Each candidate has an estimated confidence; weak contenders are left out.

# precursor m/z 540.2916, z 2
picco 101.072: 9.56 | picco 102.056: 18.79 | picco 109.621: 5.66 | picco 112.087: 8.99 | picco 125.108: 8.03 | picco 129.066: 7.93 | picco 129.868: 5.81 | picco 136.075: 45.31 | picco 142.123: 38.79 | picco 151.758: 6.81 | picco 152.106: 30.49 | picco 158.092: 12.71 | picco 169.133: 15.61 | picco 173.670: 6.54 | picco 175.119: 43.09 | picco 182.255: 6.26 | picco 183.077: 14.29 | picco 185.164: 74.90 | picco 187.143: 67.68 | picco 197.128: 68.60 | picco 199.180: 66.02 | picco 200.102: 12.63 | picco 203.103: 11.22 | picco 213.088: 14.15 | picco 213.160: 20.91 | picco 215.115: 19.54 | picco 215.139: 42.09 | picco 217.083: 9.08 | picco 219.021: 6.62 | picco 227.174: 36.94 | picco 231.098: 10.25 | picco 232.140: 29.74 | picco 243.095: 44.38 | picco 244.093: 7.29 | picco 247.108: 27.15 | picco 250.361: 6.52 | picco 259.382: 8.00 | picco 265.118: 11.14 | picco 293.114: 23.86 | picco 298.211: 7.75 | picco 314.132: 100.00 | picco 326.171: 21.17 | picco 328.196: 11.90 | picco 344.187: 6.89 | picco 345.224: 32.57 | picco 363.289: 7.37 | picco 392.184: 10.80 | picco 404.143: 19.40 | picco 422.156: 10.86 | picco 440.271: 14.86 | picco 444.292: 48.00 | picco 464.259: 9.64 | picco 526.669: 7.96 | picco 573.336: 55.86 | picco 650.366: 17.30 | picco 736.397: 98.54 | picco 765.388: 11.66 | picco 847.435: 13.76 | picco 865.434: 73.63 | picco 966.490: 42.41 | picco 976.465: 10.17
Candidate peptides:
#1 LTEYEVIGR (0.99)
Modifications: none
Matched intensity: 63%
Bond coverage: 8 of 8
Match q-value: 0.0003
Order not shown by the fragments: none
Fragment ions: imm E (102.056) | imm R-NH3 (112.087) | imm Y (136.075) | y1-NH3 (158.092) | y1 (175.119) | VI-CO internal (185.164) | a2 (187.143) | b2-H2O (197.128) | TE-CO internal (203.103) | TE-H2O internal (213.088) | VI internal (213.160) | y2-NH3 (215.115) | b2 (215.139) | TE internal (231.098) | y2 (232.140) | EY-CO internal (265.118) | EY internal (293.114) | b3-H2O (326.171) | y3-NH3 (328.196) | y3 (345.224) | YEV internal (392.184) | EYE-H2O internal (404.143) | EYE internal (422.156) | y4 (444.292) | y5 (573.336) | y6 (736.397) | y7-H2O (847.435) | y7 (865.434) | y8 (966.490)

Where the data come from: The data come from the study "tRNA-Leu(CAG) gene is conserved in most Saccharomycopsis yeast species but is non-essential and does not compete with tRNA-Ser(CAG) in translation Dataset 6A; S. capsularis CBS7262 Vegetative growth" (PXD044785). The sample material stems from Saccharomycopsis capsularis. The study asks whether the conserved tRNA-Leu(CAG) gene in Saccharomycopsis yeasts causes CUG codons to be translated as leucine, particularly during sporulation. This dataset profiles the proteome of vegetatively grown S. capsularis CBS7262. One sample was analysed as a fractionated digest and as a whole cell lysate, to check CUG codon translation by mass spectrometry. Recorded for this sample: strain: CBS7262; material: cells; time: vegetative growth, 3 days; medium: YPD agar. Peptides were generated by digestion with trypsin. The peptide ions were fragmented by HCD; the mass spectrometer was Q Exactive.